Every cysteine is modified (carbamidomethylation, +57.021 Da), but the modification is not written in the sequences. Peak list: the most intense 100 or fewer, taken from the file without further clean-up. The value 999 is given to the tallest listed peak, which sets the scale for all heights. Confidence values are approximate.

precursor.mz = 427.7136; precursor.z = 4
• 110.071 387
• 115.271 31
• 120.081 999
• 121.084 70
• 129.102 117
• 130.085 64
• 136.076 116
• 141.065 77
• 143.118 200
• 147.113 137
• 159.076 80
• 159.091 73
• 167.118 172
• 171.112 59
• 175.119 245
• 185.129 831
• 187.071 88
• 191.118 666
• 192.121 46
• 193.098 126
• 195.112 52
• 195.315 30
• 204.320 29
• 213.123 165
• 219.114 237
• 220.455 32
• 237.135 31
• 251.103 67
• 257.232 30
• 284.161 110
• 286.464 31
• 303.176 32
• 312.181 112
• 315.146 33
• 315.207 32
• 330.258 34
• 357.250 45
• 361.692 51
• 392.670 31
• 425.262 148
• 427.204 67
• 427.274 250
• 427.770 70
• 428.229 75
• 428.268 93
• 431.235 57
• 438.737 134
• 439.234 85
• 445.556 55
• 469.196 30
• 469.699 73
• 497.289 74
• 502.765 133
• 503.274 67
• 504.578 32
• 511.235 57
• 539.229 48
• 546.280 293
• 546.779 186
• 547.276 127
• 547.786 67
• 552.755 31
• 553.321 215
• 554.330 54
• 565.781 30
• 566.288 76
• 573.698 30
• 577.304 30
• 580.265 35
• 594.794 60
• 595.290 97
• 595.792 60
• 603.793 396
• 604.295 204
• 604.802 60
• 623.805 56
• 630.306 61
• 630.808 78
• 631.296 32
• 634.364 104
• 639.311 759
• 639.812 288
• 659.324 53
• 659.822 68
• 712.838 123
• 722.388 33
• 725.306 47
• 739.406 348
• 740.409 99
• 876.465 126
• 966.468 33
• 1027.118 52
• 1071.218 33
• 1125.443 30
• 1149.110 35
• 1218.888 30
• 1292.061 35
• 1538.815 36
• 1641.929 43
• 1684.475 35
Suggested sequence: (ac)-GIAFADSGAHWQLHR
Confidence in the match: almost certain, 99%
Modifications: acetylation on the N-terminus | Molecular formula: C77H110N24O21 | Mass error: -1.4 ppm | Share of listed intensity explained: 69% | Cleavages seen: 12 of 14 | Observed mass: 1706.825 Da | Order not fixed by the main ion series: G1-I2, G8-A9
Fragment assignments: imm. H (110.071), imm. F (120.081), imm. F isotope (121.084), int AD-CO (159.076), imm. W (159.091), y1 (175.119), a2 (185.129), int AD (187.071), int AF-CO (191.118), int AF-CO isotope (192.121), b2-H2O (195.112), b2 (213.123), int AF (219.114), b3 (284.161), y2 (312.181), int WQ (315.146), y5-NH3 2+ (361.692), y3 (425.262), int WQL (428.229), b4 (431.235), y6 2+ (438.737), y6 2+ isotope (439.234), y8 2+ (502.765), y9 2+ (546.280), y9 2+ isotope (546.779), y9 2+ 2nd isotope (547.276), y4 (553.321), y10-H2O 2+ (594.794), y10 2+ (603.793), y10 2+ isotope (604.295), y10 2+ 2nd isotope (604.802), y11-H2O 2+ (630.306), y11-NH3 2+ (630.808), y11 2+ (639.311), y11 2+ isotope (639.812), y12 2+ (712.838), y5 (739.406), y5 isotope (740.409), y6 (876.465)

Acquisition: Origin (species): Homo sapiens. Proteins were subjected to digestion with trypsin. The peptide ions were fragmented by HCD.